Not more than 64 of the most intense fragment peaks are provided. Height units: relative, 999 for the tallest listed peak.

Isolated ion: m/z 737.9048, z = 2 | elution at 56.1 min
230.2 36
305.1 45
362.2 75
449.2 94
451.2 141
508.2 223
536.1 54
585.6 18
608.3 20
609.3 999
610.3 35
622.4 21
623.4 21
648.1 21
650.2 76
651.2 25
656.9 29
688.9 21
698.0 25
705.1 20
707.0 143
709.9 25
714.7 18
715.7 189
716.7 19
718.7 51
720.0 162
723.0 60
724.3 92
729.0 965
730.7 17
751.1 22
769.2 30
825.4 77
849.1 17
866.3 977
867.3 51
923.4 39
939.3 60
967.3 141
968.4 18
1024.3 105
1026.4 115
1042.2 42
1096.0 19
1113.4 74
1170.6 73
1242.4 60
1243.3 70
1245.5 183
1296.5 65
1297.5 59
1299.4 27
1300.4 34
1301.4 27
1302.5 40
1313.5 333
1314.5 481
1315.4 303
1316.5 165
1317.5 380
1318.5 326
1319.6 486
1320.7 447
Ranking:
#1 (tmtpro)-GSSNTDTGK(tmtpro) | almost certain
Calculated mass: 1473.7920 Da
Precursor mass error: +2.0 ppm
Matched intensity: 48%
Backbone bonds with an ion: 8 of 8
Protein's organism: Homo sapiens
Neutral mass: 1473.795 Da
Specificity: one end was not made by the enzyme
Peak labels:
ion	m/z
y1	451.2
y3	609.3
y4	724.3
y5	825.4
y7	1026.4
y8	1113.4
b1	362.2
b2	449.2
b3	536.1
b4	650.2
b6	866.3
b7	967.3
b8	1024.3
y2 or a3	508.2
precursor-H2O(2+)	729.0
y3 M+1	610.3
b4 M+1	651.2
b6 M+1	867.3
b7 M+1	968.4

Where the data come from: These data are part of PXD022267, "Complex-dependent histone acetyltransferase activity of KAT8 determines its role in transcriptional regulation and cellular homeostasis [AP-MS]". The sample is from Homo sapiens. Digestion protease: trypsin. Acquisition: CID on Orbitrap Fusion Lumos. Fragment m/z values are accurate only to about 0.5.